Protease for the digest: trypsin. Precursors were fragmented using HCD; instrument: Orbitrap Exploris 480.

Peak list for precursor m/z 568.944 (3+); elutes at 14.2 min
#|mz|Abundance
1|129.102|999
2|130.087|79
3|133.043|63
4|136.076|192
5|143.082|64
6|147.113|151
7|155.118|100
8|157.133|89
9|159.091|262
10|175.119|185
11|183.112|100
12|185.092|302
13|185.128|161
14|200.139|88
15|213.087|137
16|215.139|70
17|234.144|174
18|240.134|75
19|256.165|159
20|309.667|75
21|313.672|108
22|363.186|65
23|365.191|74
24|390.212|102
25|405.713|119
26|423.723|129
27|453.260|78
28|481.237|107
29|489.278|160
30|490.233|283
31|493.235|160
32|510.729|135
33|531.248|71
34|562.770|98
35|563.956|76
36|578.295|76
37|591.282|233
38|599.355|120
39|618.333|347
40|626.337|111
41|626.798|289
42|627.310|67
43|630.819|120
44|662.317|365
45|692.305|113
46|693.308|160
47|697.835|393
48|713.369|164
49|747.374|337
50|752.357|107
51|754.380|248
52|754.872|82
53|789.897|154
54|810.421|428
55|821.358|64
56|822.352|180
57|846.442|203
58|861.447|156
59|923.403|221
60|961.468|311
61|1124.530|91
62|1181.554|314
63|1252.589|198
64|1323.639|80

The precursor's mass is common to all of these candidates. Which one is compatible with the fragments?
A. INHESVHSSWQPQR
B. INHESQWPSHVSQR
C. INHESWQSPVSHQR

Candidate B. Per candidate, the matched b and y ions number 2 for A, 9 for B and 6 for C.

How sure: 99%
Assigned peaks: 810.421 [y7] | 159.091 [immonium W] | 175.119 [y1] | 713.369 [y6] | 493.235 [y12+++] | 489.278 [y4] | 693.308 [b12-NH3++] | 405.713 [y7++] | 692.305 [b6-NH3] | 626.337 [y5] | 313.672 [y5++] | 390.212 [y3] | 200.139 [a2] | 365.191 [b3] | 531.248 [b9-H2O++]
Apparently also in the isolation window: KALAAAGYDVEKNNSR/3 at m/z 569.63, with 490.233 [y4] | 618.333 [y5] | 747.374 [y6] | 846.442 [y7] | 861.447 [b9] | 961.468 [y8] | 1124.530 [y9] | 1181.554 [y10] | 1252.589 [y11]